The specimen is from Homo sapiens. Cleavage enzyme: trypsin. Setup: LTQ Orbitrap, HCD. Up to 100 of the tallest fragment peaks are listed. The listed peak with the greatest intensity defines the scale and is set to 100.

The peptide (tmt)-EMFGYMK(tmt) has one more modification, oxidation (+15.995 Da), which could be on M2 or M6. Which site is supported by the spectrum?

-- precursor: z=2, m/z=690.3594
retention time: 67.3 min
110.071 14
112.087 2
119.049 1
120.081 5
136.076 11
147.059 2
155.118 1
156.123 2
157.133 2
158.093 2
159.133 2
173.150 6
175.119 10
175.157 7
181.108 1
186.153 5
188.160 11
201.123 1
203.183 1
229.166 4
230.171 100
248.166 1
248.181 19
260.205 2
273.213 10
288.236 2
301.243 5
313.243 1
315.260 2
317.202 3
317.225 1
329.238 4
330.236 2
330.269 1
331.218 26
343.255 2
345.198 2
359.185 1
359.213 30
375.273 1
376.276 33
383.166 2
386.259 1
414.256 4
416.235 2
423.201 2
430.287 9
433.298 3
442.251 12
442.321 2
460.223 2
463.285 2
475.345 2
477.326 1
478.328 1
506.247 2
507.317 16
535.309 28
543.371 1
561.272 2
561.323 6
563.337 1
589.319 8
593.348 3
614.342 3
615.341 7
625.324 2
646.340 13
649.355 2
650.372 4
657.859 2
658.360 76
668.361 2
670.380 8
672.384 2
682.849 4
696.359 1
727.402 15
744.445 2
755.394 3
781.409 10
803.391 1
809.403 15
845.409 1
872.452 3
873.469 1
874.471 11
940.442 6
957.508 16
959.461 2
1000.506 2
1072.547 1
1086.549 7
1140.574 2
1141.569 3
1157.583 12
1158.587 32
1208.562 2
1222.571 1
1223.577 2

Looking at y2 at 507.317, y4 at 727.402 and y5 at 874.471, the match is with M2, not with M6. site: M2 | peptide: (tmt)-EM(ox)FGYMK(tmt).

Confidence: 99%
Fragment assignments:
  120.081 immonium F
  136.076 immonium Y
  230.171 tag ion
  331.218 a1
  359.213 b1
  376.276 y1
  442.251 b2-64
  506.247 b2
  507.317 y2
  589.319 b3-64
  625.324 a3
  646.340 b4-64
  658.360 precursor-64^2+
  670.380 y3
  727.402 y4
  809.403 b5-64
  874.471 y5
  940.442 b6-64
  957.508 y6-64